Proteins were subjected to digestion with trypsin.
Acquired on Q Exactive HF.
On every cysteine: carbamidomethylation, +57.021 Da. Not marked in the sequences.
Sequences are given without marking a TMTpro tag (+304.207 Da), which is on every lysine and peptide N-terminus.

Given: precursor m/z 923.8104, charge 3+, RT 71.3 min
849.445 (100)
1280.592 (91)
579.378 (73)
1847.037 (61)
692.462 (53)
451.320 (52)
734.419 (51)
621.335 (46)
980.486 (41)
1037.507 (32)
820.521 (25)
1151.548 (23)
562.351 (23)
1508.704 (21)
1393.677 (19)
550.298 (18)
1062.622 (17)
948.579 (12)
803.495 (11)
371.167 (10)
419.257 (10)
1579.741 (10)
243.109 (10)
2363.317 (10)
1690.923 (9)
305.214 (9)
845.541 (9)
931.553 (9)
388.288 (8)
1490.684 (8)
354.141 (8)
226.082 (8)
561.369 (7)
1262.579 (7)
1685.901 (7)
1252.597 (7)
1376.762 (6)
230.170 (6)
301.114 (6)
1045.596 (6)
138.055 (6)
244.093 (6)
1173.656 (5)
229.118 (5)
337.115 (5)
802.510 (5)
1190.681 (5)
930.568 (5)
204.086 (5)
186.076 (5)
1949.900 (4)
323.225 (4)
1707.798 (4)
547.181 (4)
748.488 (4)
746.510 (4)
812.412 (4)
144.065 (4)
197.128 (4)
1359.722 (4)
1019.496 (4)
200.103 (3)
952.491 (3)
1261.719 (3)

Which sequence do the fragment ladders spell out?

For the precursor at m/z 923.8104 in charge state 3+, the neutral mass is 2768.409 Da.

y-ion ladder, read starting at the C-terminus, from H2O plus a proton (19.018):
y1 451.320: +432.302 = K(+304.21)
y2 579.378: +128.058 = Q
y3 692.462: +113.084 = L/I
y4 820.521: +128.059 = Q
y5 948.579: +128.058 = Q
y6 1062.622: +114.043 = N
y7 1190.681: +128.059 = Q
y8 1261.719: +71.038 = A
Last y ion to MH+: 1507.70 = a gap that this step does not resolve

The b-ion series, read from the N-terminus, with a start of 1.007 (one proton):
b1 419.257: +418.250 = N with the terminal +304.21
b2 550.298: +131.041 = M
b3 621.335: +71.037 = A
b4 734.419: +113.084 = L/I
b5 849.445: +115.026 = D
b6 980.486: +131.041 = M
b7 1037.507: +57.021 = G
b8 1151.548: +114.041 = N
b9 1280.592: +129.044 = E
b10 1393.677: +113.085 = L/I
b11 1508.704: +115.027 = D
b12 1579.741: +71.037 = A
b13 1707.798: +128.057 = Q
b15 1949.900: +242.102 = tentatively N + Q, order unknown

The matching sequence is NMALDMGNEIDAQNQQIQK, which has a calculated mass of 2768.408 Da. Caveat: nothing in these steps tells L from I.

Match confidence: 99%
Interpreted peaks:
internal AQ: 200.103
internal NE-18: 226.082
internal LD: 229.118
internal QN: 243.109
internal NE: 244.093
internal GNE: 301.114
whole tag: 305.214
internal QNQ: 371.167
b1: 419.257
y1: 451.320
b2: 550.298
y2-18: 561.369
y2-17: 562.351
y2: 579.378
b3: 621.335
y3: 692.462
b4: 734.419
y4-18: 802.510
y4-17: 803.495
y4: 820.521
b5: 849.445
y5-17: 931.553
y5: 948.579
a6: 952.491
b6: 980.486
b7-18: 1019.496
b7: 1037.507
y6-17: 1045.596
y6: 1062.622
b8: 1151.548
y7-17: 1173.656
y7: 1190.681
a9: 1252.597
y8: 1261.719
b9-18: 1262.579
b9: 1280.592
y9-17: 1359.722
b10: 1393.677
b11-18: 1490.684
b11: 1508.704
b12: 1579.741
b13: 1707.798
b15: 1949.900